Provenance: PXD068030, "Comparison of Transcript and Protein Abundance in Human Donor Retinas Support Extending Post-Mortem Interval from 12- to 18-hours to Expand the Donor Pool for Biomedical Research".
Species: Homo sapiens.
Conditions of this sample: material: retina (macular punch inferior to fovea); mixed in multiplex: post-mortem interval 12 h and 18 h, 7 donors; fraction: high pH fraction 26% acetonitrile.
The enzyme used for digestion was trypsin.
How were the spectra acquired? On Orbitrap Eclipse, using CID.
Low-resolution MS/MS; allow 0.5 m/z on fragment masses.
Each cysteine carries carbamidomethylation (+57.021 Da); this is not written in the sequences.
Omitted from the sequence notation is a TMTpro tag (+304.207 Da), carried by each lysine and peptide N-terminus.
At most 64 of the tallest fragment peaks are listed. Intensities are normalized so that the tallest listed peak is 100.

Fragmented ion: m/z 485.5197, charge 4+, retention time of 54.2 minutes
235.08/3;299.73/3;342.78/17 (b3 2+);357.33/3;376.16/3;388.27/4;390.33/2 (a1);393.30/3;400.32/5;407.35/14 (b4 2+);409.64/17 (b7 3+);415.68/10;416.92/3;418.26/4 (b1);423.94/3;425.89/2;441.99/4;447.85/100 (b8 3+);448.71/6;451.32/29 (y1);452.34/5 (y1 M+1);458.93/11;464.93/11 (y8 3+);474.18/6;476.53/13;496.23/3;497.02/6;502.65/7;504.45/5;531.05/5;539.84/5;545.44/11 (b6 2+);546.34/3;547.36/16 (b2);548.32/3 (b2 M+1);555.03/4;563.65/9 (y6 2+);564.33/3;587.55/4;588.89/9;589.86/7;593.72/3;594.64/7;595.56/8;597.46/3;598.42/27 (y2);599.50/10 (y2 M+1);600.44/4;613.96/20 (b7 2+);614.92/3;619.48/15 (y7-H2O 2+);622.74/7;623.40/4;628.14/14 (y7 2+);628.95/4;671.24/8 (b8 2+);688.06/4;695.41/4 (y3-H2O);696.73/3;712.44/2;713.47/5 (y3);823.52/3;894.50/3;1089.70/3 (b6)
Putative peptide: LEHEYIHN[Deamidated]FK, 0.98
Modified residues: deamidation on N8 | Elemental formula: C78[13C]14H137N17[15N]4O24 | Monoisotopic mass: 1938.0496 Da | Bond coverage: 8 of 9 | Measured neutral mass: 1938.050 Da